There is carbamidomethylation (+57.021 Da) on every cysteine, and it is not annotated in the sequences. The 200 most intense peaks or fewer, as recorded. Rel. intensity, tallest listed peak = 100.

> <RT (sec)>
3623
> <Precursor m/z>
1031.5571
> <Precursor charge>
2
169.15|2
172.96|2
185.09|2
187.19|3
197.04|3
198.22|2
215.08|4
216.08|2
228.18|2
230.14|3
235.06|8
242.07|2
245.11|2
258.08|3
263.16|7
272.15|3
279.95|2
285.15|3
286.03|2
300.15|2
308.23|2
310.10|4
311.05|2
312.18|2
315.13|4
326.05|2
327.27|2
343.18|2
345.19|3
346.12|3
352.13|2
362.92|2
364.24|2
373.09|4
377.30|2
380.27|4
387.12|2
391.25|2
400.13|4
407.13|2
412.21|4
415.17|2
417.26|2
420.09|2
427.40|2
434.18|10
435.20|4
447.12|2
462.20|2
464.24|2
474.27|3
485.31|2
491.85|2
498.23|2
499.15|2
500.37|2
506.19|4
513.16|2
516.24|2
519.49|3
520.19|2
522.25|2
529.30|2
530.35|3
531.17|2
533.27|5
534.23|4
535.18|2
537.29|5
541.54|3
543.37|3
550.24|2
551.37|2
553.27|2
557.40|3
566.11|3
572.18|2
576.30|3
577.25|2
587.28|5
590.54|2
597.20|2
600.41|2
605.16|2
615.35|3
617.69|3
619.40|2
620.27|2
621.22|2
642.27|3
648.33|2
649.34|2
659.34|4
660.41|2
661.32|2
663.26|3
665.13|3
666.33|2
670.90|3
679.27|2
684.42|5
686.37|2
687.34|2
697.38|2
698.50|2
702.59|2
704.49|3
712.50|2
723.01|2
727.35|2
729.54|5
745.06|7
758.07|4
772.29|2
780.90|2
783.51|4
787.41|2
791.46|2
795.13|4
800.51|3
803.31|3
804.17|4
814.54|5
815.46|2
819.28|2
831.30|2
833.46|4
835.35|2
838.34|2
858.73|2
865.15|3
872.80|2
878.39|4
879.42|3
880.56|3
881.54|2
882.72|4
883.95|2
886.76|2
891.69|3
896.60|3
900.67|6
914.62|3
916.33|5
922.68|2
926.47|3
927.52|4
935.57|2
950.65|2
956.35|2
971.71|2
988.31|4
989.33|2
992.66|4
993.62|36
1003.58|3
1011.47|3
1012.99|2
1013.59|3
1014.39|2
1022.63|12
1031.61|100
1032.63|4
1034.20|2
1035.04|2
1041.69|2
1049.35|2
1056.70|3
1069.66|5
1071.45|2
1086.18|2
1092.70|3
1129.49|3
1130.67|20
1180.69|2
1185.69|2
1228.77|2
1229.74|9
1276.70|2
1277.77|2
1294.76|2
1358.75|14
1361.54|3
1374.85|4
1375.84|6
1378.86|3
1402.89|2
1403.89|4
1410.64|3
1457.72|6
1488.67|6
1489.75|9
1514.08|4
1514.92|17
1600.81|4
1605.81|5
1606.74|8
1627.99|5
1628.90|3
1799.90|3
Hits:
1) YVATLGVEVHPLVFHTNR[Label:13C(6)15N(4)]: very strong, 99%
Mods: a heavy SILAC label on R18 | Calculated monoisotopic mass: 2061.1035 Da | Protein: GTP-binding nuclear protein Ran (RAN, P62826) | Position in protein: 39-56 | Organism: Homo sapiens | Stretches of unproven order: Y1-V2, A3-T4
Peak identities: 185.09 = y1; 245.11 = b2-H2O; 263.16 = b2; 400.13 = y3; 417.26 = b4-H2O; 530.35 = b5-H2O; 537.29 = y4; 566.11 = y9++; 587.28 = b6-H2O; 615.35 = y10++; 684.42 = y5; 686.37 = b7-H2O; 704.49 = b7; 729.54 = y12++; 758.07 = y13++; 783.51 = y6; 814.54 = y14++; 833.46 = b8; 882.72 = b16++; 896.60 = y7; 900.67 = y16++; 914.62 = b9-H2O; 993.62 = y8; 1022.63 = p-H2O++; 1069.66 = b10; 1130.67 = y9; 1229.74 = y10; 1358.75 = y11; 1378.86 = b13; 1457.72 = y12; 1514.92 = y13; 1627.99 = y14; 1628.90 = y14 iso1

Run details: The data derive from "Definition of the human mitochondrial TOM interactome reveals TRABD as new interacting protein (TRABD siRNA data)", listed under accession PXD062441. Taxon: Homo sapiens. Sample details: strain: HEK293 Flp-In T-REx; material: whole cell lysate; medium: SILAC DMEM high glucose with 10% dialyzed FBS; time: 72 h after siRNA transfection; silac mix: TRABD siRNA versus non-targeting siRNA. Protease for the digest: trypsin. Which instrument and fragmentation? Orbitrap Ascend and HCD. Fragment masses are of low resolution, good to about 0.5 m/z.